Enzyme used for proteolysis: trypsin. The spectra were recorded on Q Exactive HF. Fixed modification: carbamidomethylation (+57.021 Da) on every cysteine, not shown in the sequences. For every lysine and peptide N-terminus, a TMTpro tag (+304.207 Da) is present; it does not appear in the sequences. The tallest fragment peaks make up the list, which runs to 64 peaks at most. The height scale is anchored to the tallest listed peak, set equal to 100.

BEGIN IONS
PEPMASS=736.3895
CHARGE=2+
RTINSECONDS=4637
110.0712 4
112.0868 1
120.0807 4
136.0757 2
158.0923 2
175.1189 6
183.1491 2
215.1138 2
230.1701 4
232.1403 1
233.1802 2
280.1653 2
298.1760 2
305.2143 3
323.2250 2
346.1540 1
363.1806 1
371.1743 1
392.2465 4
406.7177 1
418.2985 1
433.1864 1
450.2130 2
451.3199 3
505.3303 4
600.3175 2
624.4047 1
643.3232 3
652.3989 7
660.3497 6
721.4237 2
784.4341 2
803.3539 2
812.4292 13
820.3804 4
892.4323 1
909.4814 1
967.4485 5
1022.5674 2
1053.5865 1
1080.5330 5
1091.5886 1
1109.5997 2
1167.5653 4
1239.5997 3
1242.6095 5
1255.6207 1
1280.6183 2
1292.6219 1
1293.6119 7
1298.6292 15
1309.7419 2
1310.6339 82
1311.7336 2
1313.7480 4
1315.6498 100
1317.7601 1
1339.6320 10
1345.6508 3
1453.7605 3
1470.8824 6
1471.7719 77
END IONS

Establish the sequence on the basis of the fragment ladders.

The 2+ precursor ion, m/z 736.3895, has neutral mass 1470.764 Da.

y series (read from the C-terminus; start 19.018, water plus a proton):
y1 175.1189: +156.1011 = R
y2 232.1403: +57.0214 = G
y3 363.1806: +131.0403 = M
y4 450.2130: +87.0324 = S
y6 660.3497: +210.1367 = a gap that may be L/I + P (this step gives no order)
y7 820.3804: +160.0307 = C(+57.02)
y8 967.4485: +147.0681 = F
y9 1080.5330: +113.0845 = L/I
What remains between the final y ion and the whole peptide (MH+)? 391.24 = S with the terminal +304.21

b ladder from the N-terminus, baseline proton = 1.007:
b1 392.2465: +391.2392 = S with the terminal +304.21
b2 505.3303: +113.0838 = L/I
b3 652.3989: +147.0686 = F
b4 812.4292: +160.0303 = C(+57.02)
b5 909.4814: +97.0522 = P
b6 1022.5674: +113.0860 = L/I
b7 1109.5997: +87.0323 = S
Last b ion to whole peptide (MH+, less water): 344.16 = an unread stretch

With a calculated mass of 1470.765 Da, SLFCPLSMGR is the matched peptide. The steps do not tell L from I, so the letters chosen there are not shown by the ladders.

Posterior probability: 0.99
Explained peaks: 175.1189 = y1+; 232.1403 = y2+; 363.1806 = y3+; 450.2130 = y4+; 660.3497 = y6+; 820.3804 = y7+; 967.4485 = y8+; 1080.5330 = y9+; 392.2465 = b1+; 505.3303 = b2+; 652.3989 = b3+; 812.4292 = b4+; 909.4814 = b5+; 1022.5674 = b6+; 1109.5997 = b7+; 158.0923 = y1-NH3+; 215.1138 = y2-NH3+; 346.1540 = y3-NH3+; 433.1864 = y4-NH3+; 643.3232 = y6-NH3+; 803.3539 = y7-NH3+; 1091.5886 = b7-H2O+; 624.4047 = a3+; 784.4341 = a4+; 1471.7719 = prec+; 112.0868 = immonium R-NH3; 120.0807 = immonium F; 305.2143 = whole tag